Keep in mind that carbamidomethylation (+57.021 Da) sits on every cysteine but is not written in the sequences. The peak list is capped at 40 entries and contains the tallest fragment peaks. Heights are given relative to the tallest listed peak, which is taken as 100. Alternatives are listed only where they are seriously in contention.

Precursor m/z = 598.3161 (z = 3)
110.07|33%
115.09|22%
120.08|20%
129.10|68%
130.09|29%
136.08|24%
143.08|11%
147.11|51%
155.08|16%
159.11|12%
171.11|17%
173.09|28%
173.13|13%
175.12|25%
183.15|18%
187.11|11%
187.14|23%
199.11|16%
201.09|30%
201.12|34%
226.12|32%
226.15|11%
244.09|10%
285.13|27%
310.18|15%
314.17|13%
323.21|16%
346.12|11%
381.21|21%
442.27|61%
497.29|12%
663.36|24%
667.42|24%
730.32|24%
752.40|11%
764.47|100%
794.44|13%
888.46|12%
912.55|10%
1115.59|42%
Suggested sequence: TPSVTEDVAEPPKPPTK
Confidence in the match: 0.90
Modified residues: none
Elemental formula: C79H129N19O28
Error: +0.6 ppm
Bonds covered: 6 of 16
Observed mass: 1791.926 Da
Order taken from the database: T1-P2, S3-D7, V8-E10, P12-K13, P14-T16
Assignments:
- 129.10: y1-H2O
- 130.09: y1-NH3
- 147.11: y1
- 171.11: a2
- 199.11: b2
- 323.21: internal-PPK
- 346.12: internal-TED
- 442.27: y4
- 667.42: y6
- 730.32: b7
- 764.47: y7

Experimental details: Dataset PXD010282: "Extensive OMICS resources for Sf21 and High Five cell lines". Species listed for the study: Spodoptera frugiperda and Trichoplusia ni. Conditions of this sample: strain: Sf21; material: cells; extract: tryptic peptides, high pH reversed-phase prefractionated; method: MaxQuant Andromeda peak list, HCD FTMS. The proteins were cleaved with trypsin. Fragments with a clear isotope pattern were recalculated as singly charged ions.